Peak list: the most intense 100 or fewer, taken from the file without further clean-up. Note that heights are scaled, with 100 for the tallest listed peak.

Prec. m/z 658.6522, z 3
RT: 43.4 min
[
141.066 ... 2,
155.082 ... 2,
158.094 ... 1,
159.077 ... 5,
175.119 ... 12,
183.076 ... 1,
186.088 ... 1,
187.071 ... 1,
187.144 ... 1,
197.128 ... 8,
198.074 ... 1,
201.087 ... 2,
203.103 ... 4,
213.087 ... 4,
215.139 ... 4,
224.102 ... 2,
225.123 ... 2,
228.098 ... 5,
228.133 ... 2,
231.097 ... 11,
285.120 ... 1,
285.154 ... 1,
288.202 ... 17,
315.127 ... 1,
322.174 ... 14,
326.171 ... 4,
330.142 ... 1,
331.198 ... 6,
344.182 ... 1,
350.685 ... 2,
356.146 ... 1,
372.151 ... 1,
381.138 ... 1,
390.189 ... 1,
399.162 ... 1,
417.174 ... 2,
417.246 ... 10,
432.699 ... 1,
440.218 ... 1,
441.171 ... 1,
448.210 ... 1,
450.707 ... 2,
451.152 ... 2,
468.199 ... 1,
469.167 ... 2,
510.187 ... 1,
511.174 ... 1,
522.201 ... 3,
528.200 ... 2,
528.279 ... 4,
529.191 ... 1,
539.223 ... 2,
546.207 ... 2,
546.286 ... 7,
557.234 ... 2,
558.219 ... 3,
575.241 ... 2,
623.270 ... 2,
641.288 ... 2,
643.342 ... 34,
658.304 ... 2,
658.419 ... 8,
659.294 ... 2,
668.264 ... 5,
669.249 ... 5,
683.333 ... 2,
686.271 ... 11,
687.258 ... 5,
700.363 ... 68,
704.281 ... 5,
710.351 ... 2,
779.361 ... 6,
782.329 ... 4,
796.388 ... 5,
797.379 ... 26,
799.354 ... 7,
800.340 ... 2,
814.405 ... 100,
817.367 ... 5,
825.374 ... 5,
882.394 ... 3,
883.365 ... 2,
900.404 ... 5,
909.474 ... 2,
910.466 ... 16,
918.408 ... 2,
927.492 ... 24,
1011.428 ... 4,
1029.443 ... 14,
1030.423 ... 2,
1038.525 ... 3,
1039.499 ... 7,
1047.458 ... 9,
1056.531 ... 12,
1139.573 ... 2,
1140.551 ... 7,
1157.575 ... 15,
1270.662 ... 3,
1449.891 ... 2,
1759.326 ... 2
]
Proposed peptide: GTSGSNAEITEINGPEEIR
Est. probability: 99%
Modifications: none | Formula: C80H132N24O34 | Calculated mass: 1972.9338 Da | Error: +0.5 ppm | Matched intensity: 84% | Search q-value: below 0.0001 | Protein match: Phospholipid/glycerol acyltransferase domain-containing protein (SMACR_07913, A0A8S8ZN72) | Protein positions: 194-212 | Residues whose order the peaks leave open: G1-T2, S3-A7
Marked peaks:
* 141.066 = b2-H2O
* 155.082 = GP internal
* 158.094 = y1-NH3
* 159.077 = b2
* 175.119 = y1
* 183.076 = AE-H2O internal
* 186.088 = NA internal
* 187.144 = IT-CO internal
* 197.128 = IT-H2O internal
* 201.087 = AE internal
* 203.103 = TE-CO internal
* 213.087 = TE-H2O internal
* 215.139 = IT internal
* 228.098 = b3-H2O
* 228.133 = IN internal
* 231.097 = TE internal
* 285.120 = b4-H2O
* 285.154 = ING internal
* 288.202 = y2
* 315.127 = NAE internal
* 322.174 = y5²⁺
* 326.171 = EIT-H2O internal
* 330.142 = GSNA internal
* 344.182 = EIT internal
* 350.685 = y6²⁺
* 356.146 = PEE internal
* 372.151 = b5-H2O
* 417.246 = y3
* 528.279 = y4-H2O
* 546.286 = y4
* 557.234 = b7-H2O
* 558.219 = b7-NH3
* 575.241 = b7
* 643.342 = y5
* 683.333 = y6-NH3
* 686.271 = b8-H2O
* 687.258 = b8-NH3
* 700.363 = y6
* 704.281 = b8
* 796.388 = y7-H2O
* 797.379 = y7-NH3
* 799.354 = b9-H2O
* 800.340 = b9-NH3
* 814.405 = y7
* 817.367 = b9
* 900.404 = b10-H2O
* 909.474 = y8-H2O
* 910.466 = y8-NH3
* 918.408 = b10
* 927.492 = y8
* 1029.443 = b11-H2O
* 1030.423 = b11-NH3
* 1038.525 = y9-H2O
* 1039.499 = y9-NH3
* 1047.458 = b11
* 1056.531 = y9
* 1139.573 = y10-H2O
* 1140.551 = y10-NH3
* 1157.575 = y10
* 1270.662 = y11

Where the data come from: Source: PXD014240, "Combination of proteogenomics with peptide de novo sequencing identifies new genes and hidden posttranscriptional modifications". Taxonomy: Sordaria macrospora. Conditions of this sample: strain: R19027 (wild type); genotype: wild type; genome: PRJNA391581; material: mycelium; time: 7 days; medium: BMM liquid medium; method: trypsin digestion, pH 8. Proteolysis was carried out with trypsin.